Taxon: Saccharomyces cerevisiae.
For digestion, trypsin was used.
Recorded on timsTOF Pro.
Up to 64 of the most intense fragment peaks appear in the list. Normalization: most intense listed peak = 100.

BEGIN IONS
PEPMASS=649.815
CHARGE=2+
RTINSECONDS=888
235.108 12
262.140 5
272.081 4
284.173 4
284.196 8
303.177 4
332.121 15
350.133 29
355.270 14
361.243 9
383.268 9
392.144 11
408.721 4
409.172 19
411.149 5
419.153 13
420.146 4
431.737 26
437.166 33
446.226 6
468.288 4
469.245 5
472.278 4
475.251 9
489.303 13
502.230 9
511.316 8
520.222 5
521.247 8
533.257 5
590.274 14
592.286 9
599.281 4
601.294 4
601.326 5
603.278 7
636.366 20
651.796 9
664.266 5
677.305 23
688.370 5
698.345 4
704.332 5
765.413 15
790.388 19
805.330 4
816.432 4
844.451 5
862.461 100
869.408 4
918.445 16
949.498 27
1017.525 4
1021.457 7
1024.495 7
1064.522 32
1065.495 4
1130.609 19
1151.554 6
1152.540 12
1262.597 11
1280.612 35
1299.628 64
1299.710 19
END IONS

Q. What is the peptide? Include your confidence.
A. {"FSDSPEFQTLK": 0.99}

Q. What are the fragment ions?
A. 361.243: y3+; 489.303: y4+; 636.366: y5+; 765.413: y6+; 862.461: y7+; 431.737: y7++; 949.498: y8+; 475.251: y8++; 1064.522: y9+; 1151.554: y10+; 235.108: b2+; 350.133: b3+; 437.166: b4+; 472.278: y4-NH3+; 844.451: y7-H2O+; 332.121: b3-H2O+; 419.153: b4-H2O+; 409.172: a4+; 502.230: internal PEFQ; 603.278: internal PEFQT

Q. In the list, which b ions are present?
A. b2, b3 and b4.